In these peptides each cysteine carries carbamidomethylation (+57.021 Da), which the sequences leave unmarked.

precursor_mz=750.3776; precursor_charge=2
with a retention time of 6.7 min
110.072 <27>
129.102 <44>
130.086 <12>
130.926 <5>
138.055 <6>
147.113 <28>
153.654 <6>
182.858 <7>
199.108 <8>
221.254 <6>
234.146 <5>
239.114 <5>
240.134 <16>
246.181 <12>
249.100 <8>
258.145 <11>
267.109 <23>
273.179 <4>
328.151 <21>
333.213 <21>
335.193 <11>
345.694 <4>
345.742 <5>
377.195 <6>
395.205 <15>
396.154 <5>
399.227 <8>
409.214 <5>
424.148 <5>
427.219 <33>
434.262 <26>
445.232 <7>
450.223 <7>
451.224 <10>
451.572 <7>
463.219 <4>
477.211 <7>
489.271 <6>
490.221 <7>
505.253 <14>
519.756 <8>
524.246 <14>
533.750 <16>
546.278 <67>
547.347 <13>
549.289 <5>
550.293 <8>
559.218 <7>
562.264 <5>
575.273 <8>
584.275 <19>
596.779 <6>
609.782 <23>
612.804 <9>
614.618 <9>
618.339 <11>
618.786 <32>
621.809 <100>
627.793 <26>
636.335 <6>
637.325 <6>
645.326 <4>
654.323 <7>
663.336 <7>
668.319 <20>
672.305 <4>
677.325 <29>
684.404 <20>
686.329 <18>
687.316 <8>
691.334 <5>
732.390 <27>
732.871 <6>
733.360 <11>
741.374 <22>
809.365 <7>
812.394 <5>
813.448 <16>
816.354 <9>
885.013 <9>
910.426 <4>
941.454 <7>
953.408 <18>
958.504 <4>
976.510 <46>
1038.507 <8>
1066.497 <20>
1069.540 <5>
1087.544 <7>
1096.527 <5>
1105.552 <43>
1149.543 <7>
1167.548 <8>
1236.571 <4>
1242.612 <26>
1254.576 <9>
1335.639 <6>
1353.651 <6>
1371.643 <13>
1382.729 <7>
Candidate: KEHEYEHLTSVK, probability 99%
Modifications: none | Molecular formula: C66H102N18O22 | Calculated monoisotopic mass: 1498.7416 Da | Precursor mass error: -0.6 ppm | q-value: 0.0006 | Source protein: Acetyl-coenzyme A synthetase 1 (ACS1, Q01574) | Taxon: Saccharomyces cerevisiae | Precursor neutral mass: 1498.741 Da
Matched peaks: {"621.809": "y10++", "976.510": "y8+", "129.102": "y1-H2O+", "1105.552": "y9+", "618.786": "b10-H2O++", "677.325": "b11++", "147.113": "y1+", "110.072": "H immonium", "434.262": "y4+", "1242.612": "y10+", "627.793": "b10++", "267.109": "int. EH", "741.374": "parent-H2O++", "333.213": "y3+", "1066.497": "b8+", "684.404": "y6+", "668.319": "b11-H2O++", "584.275": "b9++", "686.329": "y11++", "953.408": "b7+", "240.134": "b2-H2O+", "533.750": "b8++", "813.448": "y7+", "395.205": "b3+", "524.246": "b4+", "1371.643": "y11+", "547.347": "y5+", "246.181": "y2+", "130.086": "y1-NH3+", "258.145": "b2+", "612.804": "y10-H2O++", "1254.576": "b10+", "816.354": "b6+", "575.273": "b9-H2O++", "1167.548": "b9+", "1038.507": "a8+", "687.316": "b5+", "249.100": "int. EH-H2O", "1087.544": "y9-H2O+", "1149.543": "b9-H2O+", "477.211": "b7++", "559.218": "int. EHEY", "377.195": "b3-H2O+", "1335.639": "b11-H2O+", "1353.651": "b11+", "396.154": "int. EHE", "239.114": "int. EH-CO", "958.504": "y8-H2O+", "1236.571": "b10-H2O+"}

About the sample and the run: The sample was obtained from Saccharomyces cerevisiae. The digest was prepared with trypsin. Mass spectrometer Q Exactive HF, fragmentation HCD.